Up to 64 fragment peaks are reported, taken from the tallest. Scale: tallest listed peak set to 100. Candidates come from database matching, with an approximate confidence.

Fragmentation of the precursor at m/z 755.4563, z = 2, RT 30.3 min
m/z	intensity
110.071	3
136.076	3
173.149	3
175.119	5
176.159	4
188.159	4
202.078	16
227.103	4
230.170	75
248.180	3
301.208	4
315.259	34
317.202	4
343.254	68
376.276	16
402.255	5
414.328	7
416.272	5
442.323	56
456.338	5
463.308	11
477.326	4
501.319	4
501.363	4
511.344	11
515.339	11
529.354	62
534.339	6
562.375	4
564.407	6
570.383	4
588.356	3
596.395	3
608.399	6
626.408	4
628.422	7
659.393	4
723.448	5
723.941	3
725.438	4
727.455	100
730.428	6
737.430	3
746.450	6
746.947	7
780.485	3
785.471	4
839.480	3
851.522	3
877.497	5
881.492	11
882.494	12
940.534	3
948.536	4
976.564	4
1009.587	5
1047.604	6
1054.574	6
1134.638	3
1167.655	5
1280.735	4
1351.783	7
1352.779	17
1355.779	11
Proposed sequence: (tmt)-ATVSAAFVASK(tmt) (confidence 0.90)
Modified residues: a TMT 6/10/11-plex tag on the N-terminus and a TMT 6/10/11-plex tag on K11
Precursor error: +0.8 ppm
Cleavages seen: 10 of 10
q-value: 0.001
Order taken from the database: none
Fragment assignments:
110.071	3	?
136.076	3	?
173.149	3	?
175.119	5	?
176.159	4	?
188.159	4	?
202.078	16	?
227.103	4	?
230.170	75	whole tag
248.180	3	?
301.208	4	b(1)+
315.259	34	?
317.202	4	?
343.254	68	?
376.276	16	y(1)+
402.255	5	b(2)+
414.328	7	?
416.272	5	?
442.323	56	?
456.338	5	?
463.308	11	y(2)+
477.326	4	?
501.319	4	b(3)+
501.363	4	?
511.344	11	?
515.339	11	?
529.354	62	?
534.339	6	y(3)+
562.375	4	?
564.407	6	?
570.383	4	?
588.356	3	b(4)+
596.395	3	?
608.399	6	?
626.408	4	?
628.422	7	?
659.393	4	b(5)+
723.448	5	?
723.941	3	?
725.438	4	?
727.455	100	?
730.428	6	b(6)+
737.430	3	?
746.450	6	prec-H2O++
746.947	7	prec-NH3++
780.485	3	y(5)+
785.471	4	?
839.480	3	?
851.522	3	y(6)+
877.497	5	b(7)+
881.492	11	?
882.494	12	?
940.534	3	?
948.536	4	?
976.564	4	b(8)+
1009.587	5	y(8)+
1047.604	6	b(9)+
1054.574	6	?
1134.638	3	b(10)+
1167.655	5	?
1280.735	4	?
1351.783	7	?
1352.779	17	?
1355.779	11	?

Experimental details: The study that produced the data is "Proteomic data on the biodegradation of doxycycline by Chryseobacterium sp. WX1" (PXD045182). The sample analysed here came from Chryseobacterium sp. P567. The sample: strain: WX1; material: cells; time: 24 h; medium: doxycycline degradation medium. The enzyme used for digestion was trypsin. Measured on Orbitrap Exploris 480 (HCD).